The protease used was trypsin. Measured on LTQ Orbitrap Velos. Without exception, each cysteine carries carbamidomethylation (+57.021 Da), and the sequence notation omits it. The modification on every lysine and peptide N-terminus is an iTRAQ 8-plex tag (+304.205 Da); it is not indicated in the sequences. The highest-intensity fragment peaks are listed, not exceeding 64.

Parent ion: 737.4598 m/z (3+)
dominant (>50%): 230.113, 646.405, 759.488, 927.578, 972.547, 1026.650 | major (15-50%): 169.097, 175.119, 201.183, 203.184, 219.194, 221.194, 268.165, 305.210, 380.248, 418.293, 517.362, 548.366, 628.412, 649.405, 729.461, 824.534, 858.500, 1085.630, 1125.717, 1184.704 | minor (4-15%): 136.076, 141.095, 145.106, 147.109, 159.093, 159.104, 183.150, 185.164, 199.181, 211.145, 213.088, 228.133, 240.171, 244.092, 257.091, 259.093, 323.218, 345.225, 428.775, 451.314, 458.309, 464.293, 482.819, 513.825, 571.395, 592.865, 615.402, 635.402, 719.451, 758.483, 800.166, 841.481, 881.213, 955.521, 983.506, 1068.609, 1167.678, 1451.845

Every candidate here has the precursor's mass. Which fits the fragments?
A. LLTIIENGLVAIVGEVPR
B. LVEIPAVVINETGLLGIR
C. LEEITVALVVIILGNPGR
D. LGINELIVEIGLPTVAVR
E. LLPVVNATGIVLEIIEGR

B, peptide LVEIPAVVINETGLLGIR. Ion matches (b and y): 2 for A, 18 for B, 2 for C, 3 for D and 2 for E.

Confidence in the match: very likely
Matched peaks:
mz,ion
759.49,b(4)
972.55,y(9)
646.41,b(3)
927.58,b(6)
1026.65,b(7)
729.46,y(7)
1085.63,y(10)
1125.72,b(8)
858.50,y(8)
628.41,y(6)
418.29,b(1)
169.10,PA internal
1184.70,y(11)
517.36,b(2)
268.17,PAV internal
175.12,y(1)
305.21,cleaved tag
345.23,y(3)
211.15,IP internal
183.15,IP-CO internal
458.31,y(4)
1068.61,y(10)-NH3
955.52,y(9)-NH3
244.09,NE internal
1451.85,y(14)
1167.68,y(11)-NH3
841.48,y(8)-NH3
228.13,IN internal
571.40,y(5)